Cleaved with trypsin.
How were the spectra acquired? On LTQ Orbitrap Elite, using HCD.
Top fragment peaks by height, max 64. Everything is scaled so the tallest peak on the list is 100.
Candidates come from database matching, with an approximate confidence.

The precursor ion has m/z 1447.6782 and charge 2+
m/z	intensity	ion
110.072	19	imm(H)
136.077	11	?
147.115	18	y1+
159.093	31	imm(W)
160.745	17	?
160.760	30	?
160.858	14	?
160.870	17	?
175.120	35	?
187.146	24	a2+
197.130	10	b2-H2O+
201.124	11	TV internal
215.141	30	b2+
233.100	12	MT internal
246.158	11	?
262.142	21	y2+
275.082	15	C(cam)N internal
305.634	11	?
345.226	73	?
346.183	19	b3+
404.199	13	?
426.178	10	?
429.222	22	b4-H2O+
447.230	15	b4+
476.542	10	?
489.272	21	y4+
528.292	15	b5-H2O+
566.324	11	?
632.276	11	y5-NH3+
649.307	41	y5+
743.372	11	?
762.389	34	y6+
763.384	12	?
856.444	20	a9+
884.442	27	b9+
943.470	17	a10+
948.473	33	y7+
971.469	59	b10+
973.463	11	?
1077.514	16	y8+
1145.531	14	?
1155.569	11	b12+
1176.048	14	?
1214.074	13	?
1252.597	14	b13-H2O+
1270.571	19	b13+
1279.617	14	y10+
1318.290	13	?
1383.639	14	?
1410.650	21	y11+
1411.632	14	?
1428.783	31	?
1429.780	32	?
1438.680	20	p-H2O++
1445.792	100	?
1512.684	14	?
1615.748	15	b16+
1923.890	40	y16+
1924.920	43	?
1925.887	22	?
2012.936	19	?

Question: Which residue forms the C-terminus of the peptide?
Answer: It is lysine (K).

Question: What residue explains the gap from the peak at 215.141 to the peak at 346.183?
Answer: A difference of 131.042 is observed; it matches methionine (M), residue mass 131.040.

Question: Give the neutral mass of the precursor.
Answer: A neutral mass of 2893.342 Da follows from (m/z − 1.00728) × 2.

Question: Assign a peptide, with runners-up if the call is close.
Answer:
#1 TIMTVGSGHSPSDLTMTTEWLC(cam)NLDK: 99%